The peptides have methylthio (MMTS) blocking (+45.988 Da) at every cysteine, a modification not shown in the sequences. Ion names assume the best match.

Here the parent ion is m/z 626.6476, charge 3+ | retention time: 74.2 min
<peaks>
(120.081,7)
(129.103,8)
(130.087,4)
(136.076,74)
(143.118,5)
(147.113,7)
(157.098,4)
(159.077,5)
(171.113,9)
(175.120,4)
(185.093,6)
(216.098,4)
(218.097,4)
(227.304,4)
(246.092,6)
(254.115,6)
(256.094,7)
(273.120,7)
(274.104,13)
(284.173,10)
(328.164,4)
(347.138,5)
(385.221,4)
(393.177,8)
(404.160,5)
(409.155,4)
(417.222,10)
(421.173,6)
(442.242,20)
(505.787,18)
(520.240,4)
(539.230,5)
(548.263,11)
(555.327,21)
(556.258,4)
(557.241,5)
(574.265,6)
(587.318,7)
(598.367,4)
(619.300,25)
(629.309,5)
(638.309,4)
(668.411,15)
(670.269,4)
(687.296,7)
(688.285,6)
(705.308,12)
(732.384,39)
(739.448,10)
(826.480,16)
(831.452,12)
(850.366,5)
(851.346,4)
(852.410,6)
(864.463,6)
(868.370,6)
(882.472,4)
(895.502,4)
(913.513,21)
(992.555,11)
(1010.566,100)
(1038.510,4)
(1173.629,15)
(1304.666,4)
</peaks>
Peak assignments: 129.103 = y_1-H2O, 130.087 = y_1-NH3, 136.076 = Y immonium, 143.118 = a_2, 147.113 = y_1, 157.098 = int. PS-CO, 159.077 = int. GT, 171.113 = b_2, 185.093 = int. PS, 216.098 = int. TN, 218.097 = int. NM-CO, 246.092 = int. NM, 273.120 = int. GTN, 284.173 = y_2, 347.138 = int. TNM, 385.221 = y_3, 404.160 = int. MGTN, 409.155 = int. NMY, 442.242 = y_4, 505.787 = y_10 2+, 555.327 = y_5, 556.258 = b_6-H2O, 557.241 = b_6-NH3, 574.265 = b_6, 587.318 = y_11 2+, 668.411 = y_6, 687.296 = b_7-H2O, 688.285 = b_7-NH3, 705.308 = b_7, 739.448 = y_7, 826.480 = y_8, 850.366 = b_8-H2O, 851.346 = b_8-NH3, 868.370 = b_8, 895.502 = y_9-H2O, 913.513 = y_9, 992.555 = y_10-H2O, 1010.566 = y_10, 1173.629 = y_11, 1304.666 = y_12
Top hit: LGMGTNMYPSSALLGTHK (high, 99%)
Modifications: none; Molecular formula: C81H132N22O25S2; Error: +1.8 ppm; Measured neutral mass: 1876.921 Da

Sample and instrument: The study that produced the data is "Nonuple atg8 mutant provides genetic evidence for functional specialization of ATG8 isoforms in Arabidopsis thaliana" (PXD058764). Organism(s): Arabidopsis thaliana. Sample details: strain: Col-0; material: seedlings, 7-day-old; extract: streptavidin pull-down of biotinylated proteins, on-bead trypsin digest. Protein cleavage by trypsin. Acquisition: HCD on Orbitrap Exploris 480.